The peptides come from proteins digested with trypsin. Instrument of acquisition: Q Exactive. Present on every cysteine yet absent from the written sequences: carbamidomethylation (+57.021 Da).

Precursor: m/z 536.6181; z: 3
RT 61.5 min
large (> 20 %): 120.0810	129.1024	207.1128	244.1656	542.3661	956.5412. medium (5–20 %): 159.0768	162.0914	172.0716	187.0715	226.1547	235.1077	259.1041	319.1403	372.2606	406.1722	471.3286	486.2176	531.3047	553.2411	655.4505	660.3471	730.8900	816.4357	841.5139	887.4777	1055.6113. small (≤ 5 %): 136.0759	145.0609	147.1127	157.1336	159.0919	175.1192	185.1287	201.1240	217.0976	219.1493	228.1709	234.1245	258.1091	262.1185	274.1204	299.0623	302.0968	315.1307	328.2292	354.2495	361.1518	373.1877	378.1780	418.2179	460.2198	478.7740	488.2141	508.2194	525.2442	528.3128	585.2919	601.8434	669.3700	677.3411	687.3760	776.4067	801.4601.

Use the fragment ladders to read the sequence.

The precursor ion at m/z 536.6181 carries charge 3+, so its neutral mass is 1606.832 Da.

Beginning at water plus a proton (19.018), read the y ions from the C-terminus:
y1 147.1127: +128.0949 = K
y2 244.1656: +97.0529 = P
y3 372.2606: +128.0950 = K
y4 471.3286: +99.0680 = V
y5 542.3661: +71.0375 = A
y6 655.4505: +113.0844 = L/I
y? 841.5139: +186.0634 = a gap that may be W, or A + D, or E + G (this step gives no order)
y? 956.5412: +115.0273 = D
y? 1055.6113: +99.0701 = V
Taking the last y ion from MH+ leaves 552.23 = an open gap

Beginning at a proton (1.007), read the b ions from the N-terminus:
b2 235.1077: +234.1004 = a gap that may be A + Y, or F + S, or H + P (this step gives no order)
b4 406.1722: +171.0645 = a gap that may be G + N (this step gives no order)
b5 553.2411: +147.0689 = F

What the steps support is <234.1004><171.0645>FVD<186.0634>LAVKPK; they leave the rest open. Any L could be I.

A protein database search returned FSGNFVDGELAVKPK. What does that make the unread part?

234.1004 = FS (calculated 234.100)
171.0645 = GN (calculated 171.064)
186.0634 = GE (calculated 186.064)
Its calculated mass is 1606.836 Da, and the precursor gives 1606.832.

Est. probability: 99%
Matched peaks: imm. F 120.0810, y1-H2O 129.1024, SG internal 145.0609, y1 147.1127, LA-CO internal 157.1336, GE-CO internal 159.0768, GN internal 172.0716, LA internal 185.1287, GE internal 187.0715, a2 207.1128, b2-H2O 217.0976, y2-H2O 226.1547, VK internal 228.1709, NF-CO internal 234.1245, b2 235.1077, y2 244.1656, SGN internal 259.1041, NF internal 262.1185, b3-H2O 274.1204, DGE internal 302.0968, GNF internal 319.1403, y6++ 328.2292, y3-H2O 354.2495, y3 372.2606, a4 378.1780, b4 406.1722, y4 471.3286, y9++ 478.7740, a5 525.2442, y10++ 528.3128, y5 542.3661, b5 553.2411, y11++ 601.8434, y6 655.4505, y13++ 687.3760, y14++ 730.8900, y8 841.5139, y9 956.5412, y10 1055.6113